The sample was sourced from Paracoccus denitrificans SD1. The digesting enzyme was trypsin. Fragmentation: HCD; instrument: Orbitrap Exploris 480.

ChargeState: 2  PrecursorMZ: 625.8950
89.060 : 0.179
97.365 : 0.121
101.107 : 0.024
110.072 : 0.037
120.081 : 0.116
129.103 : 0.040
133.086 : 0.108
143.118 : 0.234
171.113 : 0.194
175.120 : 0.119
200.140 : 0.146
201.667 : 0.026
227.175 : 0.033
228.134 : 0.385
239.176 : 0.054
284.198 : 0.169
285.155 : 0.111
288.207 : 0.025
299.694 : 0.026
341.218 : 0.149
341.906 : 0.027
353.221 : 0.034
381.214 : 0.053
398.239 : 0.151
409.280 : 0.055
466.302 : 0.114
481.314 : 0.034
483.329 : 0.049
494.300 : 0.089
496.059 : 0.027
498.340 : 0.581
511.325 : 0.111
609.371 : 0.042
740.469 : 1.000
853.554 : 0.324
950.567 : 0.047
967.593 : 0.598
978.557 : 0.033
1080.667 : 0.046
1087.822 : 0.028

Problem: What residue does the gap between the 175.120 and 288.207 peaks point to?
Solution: Delta = 113.087; match: leucine or isoleucine (L/I) (residue mass 113.084).

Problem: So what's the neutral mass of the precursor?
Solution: The calculation (m/z − 1.00728) × 2 returns 1249.775 Da.

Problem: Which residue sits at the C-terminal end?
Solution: Arginine (R).

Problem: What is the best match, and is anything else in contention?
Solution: GLINLIEPLLR [0.99]

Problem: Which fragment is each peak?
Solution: 175.120 y1; 288.207 y2; 498.340 y4; 740.469 y6; 853.554 y7; 967.593 y8; 171.113 b2; 284.198 b3; 398.239 b4; 511.325 b5; 481.314 y4-NH3; 609.371 y5-H2O; 950.567 y8-NH3; 381.214 b4-NH3; 494.300 b5-NH3; 143.118 a2; 483.329 a5; 200.140 int IN-CO; 227.175 int LI; 228.134 int IN; 341.218 int LIN

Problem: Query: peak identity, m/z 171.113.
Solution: m/z 171.113 represents b2, namely the first 2 residues (GL), charge 1+.

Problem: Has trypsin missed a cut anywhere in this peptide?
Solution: No site was missed.

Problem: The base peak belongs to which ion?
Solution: Ion: y6. m/z: 740.469. Corresponds to the last 6 residues (IEPLLR), charge 1+.